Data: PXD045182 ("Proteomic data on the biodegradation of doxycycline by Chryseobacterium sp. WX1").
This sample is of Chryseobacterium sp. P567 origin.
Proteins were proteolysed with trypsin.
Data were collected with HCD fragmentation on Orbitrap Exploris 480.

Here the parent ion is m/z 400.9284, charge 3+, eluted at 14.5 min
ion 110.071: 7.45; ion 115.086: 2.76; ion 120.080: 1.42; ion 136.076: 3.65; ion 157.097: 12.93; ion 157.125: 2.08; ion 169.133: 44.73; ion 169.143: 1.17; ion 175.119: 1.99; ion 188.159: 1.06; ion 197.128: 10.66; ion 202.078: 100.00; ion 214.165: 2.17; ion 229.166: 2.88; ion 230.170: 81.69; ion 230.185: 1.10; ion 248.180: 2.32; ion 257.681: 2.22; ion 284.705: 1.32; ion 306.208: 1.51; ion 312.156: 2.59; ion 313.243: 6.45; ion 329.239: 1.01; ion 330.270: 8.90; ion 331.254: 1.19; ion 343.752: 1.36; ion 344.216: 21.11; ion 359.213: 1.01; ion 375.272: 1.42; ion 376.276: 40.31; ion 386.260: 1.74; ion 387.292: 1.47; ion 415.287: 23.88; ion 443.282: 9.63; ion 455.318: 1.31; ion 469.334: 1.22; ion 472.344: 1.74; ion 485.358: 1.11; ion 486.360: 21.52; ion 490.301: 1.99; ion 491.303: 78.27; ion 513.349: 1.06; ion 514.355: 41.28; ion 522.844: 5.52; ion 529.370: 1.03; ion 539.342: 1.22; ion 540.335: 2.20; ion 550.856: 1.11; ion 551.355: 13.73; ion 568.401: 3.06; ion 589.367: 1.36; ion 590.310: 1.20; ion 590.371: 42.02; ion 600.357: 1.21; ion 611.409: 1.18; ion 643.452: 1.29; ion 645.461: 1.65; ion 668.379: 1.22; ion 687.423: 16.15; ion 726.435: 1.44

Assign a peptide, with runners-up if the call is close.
{"VGK[+229.1629]PVDK[+229.1629]": "99%"}

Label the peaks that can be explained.
230.17 [cleaved tag], 491.30 [y2], 169.13 [PV-28 internal], 590.37 [y3], 514.36 [b3], 376.28 [y1], 415.29 [GK[+229.1629] internal], 486.36 [a3], 344.22 [y4^2], 687.42 [y4], 551.36 [y6^2], 157.10 [b2], 197.13 [PV internal], 522.84 [y5^2], 312.16 [PVD internal], 257.68 [b3^2], 306.21 [b4^2], 387.29 [GK[+229.1629]-28 internal], 455.32 [K[+229.1629]P internal], 611.41 [b4]

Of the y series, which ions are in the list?
y1, y2, y3, y4, y5 and y6.

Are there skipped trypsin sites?
Zero.